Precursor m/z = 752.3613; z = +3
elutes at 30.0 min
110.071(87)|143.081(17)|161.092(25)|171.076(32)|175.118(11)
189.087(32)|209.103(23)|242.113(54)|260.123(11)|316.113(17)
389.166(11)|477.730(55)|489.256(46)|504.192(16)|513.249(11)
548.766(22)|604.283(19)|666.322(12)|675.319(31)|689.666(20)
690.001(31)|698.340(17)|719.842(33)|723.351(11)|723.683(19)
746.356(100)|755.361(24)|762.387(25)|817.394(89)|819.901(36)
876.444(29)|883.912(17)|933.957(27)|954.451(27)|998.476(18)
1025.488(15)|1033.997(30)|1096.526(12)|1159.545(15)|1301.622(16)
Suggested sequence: STAEDIDKALDAAHAAADAWGR
Certainty: confident, 99%
PTMs: none; Elemental formula: C95H147N29O35; Precursor error: +0.3 ppm; Explained intensity: 99%; Bonds covered: 17 of 21; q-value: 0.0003; Precursor neutral mass: 2254.062 Da
Matched peaks:
| m/z | ion |
|---|---|
| 110.071 | Imm-H |
| 143.081 | int AA |
| 161.092 | a2 |
| 171.076 | b2-18 |
| 175.118 | y1 |
| 189.087 | b2 |
| 209.103 | int AH |
| 242.113 | b3-18 |
| 260.123 | b3 |
| 316.113 | int AED |
| 389.166 | b4 |
| 477.730 | y9^2 |
| 489.256 | y4 |
| 504.192 | b5 |
| 513.249 | y10^2 |
| 548.766 | y11^2 |
| 604.283 | y5 |
| 675.319 | y6 |
| 689.666 | y20^3 |
| 690.001 | y20^3 iso1 |
| 698.340 | y14^2 |
| 719.842 | b14^2 |
| 723.351 | y21^3 |
| 723.683 | y21^3 iso1 |
| 746.356 | y7 |
| 755.361 | b15^2 |
| 762.387 | y15^2 |
| 817.394 | y8 |
| 819.901 | y16^2 |
| 876.444 | y17^2 |
| 883.912 | b18^2 |
| 933.957 | y18^2 |
| 954.451 | y9 |
| 998.476 | y19^2 |
| 1025.488 | y10 |
| 1033.997 | y20^2 |
| 1096.526 | y11 |
| 1159.545 | b11 |
| 1301.622 | b13 |

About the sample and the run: Sample details: material: biological traces on historical clothing; extract: SDS-PAGE single band, trypsin digest. The digestion used trypsin. MS used: Orbitrap Astral.